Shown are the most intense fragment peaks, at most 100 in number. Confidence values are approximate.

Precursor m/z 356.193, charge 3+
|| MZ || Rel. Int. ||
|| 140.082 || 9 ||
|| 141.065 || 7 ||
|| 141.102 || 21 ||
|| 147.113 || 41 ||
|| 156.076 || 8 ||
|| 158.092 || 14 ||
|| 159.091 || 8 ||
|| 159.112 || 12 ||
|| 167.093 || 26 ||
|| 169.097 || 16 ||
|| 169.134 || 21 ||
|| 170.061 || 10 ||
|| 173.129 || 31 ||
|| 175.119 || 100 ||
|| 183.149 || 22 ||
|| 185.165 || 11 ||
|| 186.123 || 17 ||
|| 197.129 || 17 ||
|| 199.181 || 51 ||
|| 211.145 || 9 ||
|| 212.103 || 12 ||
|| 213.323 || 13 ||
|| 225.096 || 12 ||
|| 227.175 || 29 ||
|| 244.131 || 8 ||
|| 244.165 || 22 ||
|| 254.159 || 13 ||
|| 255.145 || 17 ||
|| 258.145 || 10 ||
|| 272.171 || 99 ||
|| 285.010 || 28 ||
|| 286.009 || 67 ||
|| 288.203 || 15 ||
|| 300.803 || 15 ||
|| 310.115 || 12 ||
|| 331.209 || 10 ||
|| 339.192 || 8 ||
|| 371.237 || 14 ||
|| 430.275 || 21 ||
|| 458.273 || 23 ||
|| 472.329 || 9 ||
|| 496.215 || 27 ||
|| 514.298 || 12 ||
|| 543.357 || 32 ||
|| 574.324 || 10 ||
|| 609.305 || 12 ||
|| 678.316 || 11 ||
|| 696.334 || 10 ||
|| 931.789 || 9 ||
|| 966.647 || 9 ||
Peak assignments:
* 175.119 = y1
* 272.171 = y2
* 371.237 = y3
* 186.123 = y3²⁺
* 458.273 = y4
* 496.215 = b4
* 609.305 = b5
* 696.334 = b6
* 158.092 = y1-NH3
* 254.159 = y2-H2O
* 255.145 = y2-NH3
* 169.097 = b2-H2O
* 678.316 = b6-H2O
* 159.112 = a2
Suggested sequence: SVH[+57.0215]DLSVPR (prob. 40%); alternatively [+57.0215]-SVHDLSVPR (prob. 30%); alternatively other (prob. 30%)
The site of the modification is ambiguous.
Observed mass: 1065.557 Da

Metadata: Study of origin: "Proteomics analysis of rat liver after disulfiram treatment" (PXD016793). This sample is of Rattus norvegicus origin. Sample details: strain: Sprague-Dawley; material: liver; treatment: disulfiram; dose: 100 mg/kg body weight; medium: standard diet; time: 12 weeks. Proteolysis was carried out with trypsin. MS instrument: Q Exactive | fragmentation: HCD.